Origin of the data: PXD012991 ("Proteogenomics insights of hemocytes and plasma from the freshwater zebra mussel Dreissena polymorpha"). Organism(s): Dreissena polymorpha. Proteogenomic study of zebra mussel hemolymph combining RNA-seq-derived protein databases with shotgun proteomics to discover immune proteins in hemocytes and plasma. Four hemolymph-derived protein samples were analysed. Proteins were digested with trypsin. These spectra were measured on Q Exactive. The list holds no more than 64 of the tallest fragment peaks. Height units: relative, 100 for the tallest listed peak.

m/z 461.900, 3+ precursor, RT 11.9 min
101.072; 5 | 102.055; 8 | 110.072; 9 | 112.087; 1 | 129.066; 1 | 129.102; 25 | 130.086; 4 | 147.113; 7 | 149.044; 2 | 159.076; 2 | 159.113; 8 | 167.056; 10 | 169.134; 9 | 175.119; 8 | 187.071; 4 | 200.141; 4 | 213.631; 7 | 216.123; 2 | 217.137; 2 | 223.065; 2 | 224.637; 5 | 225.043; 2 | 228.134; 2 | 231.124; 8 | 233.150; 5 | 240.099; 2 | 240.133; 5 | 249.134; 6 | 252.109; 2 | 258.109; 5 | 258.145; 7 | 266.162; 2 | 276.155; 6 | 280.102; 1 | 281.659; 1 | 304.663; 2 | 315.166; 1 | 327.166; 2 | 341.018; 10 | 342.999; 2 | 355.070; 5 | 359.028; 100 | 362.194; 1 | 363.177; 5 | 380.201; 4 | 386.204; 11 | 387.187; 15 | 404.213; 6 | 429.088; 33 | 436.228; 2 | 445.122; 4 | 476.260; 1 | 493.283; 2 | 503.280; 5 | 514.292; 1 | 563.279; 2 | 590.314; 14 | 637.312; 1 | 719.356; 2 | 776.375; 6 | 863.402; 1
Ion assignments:
m/z 147.11: y1
m/z 276.16: y2
m/z 404.21: y3
m/z 503.28: y4
m/z 590.31: y5
m/z 719.36: y6
m/z 776.38: y7
m/z 266.16: b2
m/z 380.20: b3
m/z 493.28: b4
m/z 304.66: b5++
m/z 129.10: y1-H2O
m/z 130.09: y1-NH3
m/z 258.15: y2-H2O
m/z 386.20: y3-H2O
m/z 387.19: y3-NH3
m/z 249.13: b2-NH3
m/z 362.19: b3-H2O
m/z 363.18: b3-NH3
m/z 476.26: b4-NH3
m/z 863.40: b8-H2O
m/z 315.17: internal SVQ
m/z 101.07: Imm-Q
m/z 102.06: Imm-E
m/z 110.07: Imm-H
Peptide: KHNLDGESVQEK - 0.99
Formula: C57H94N18O22; Monoisotopic mass: 1382.6790 Da; Matched intensity: 37%; Cleavages seen: 10 of 11; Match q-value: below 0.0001; Precursor neutral mass: 1382.678 Da; Order taken from the database: K1-H2